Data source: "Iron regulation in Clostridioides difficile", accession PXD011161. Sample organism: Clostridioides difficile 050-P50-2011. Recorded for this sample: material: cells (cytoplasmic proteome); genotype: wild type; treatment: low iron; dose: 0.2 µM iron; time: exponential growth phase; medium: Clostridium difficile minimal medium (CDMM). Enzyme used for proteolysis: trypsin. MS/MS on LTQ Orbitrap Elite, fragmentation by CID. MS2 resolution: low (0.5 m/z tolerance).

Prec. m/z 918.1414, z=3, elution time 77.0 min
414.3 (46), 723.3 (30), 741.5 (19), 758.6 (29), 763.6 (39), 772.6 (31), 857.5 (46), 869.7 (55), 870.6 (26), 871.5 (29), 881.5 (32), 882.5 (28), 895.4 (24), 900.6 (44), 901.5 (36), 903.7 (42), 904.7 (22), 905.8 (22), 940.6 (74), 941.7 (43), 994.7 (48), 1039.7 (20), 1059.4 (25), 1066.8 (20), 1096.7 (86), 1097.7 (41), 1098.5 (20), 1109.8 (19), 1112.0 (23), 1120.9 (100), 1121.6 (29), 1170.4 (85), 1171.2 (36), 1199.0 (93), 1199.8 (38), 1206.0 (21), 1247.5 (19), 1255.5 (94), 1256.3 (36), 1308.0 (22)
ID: VVVFDYSALDTM(ox)DALGVAENLVGLPK
Reliability: 90%
Modifications: oxidation on M12
Formula: C124H198N28O40S
Measured neutral mass: 2751.402 Da
Peak labels:
mz,ion
1120.9,b21²⁺
1255.5,b24²⁺
1199.0,b23²⁺
1096.7,y11
1170.4,b22²⁺
940.6,y9
869.7,y8
994.7,b9
857.5,b16²⁺
414.3,y4
941.7,y9 M+1
1097.7,y11 M+1
881.5,b8
723.3,b6
870.6,y8 M+1
1112.0,b21-H2O²⁺
1039.7,y10
1109.8,b10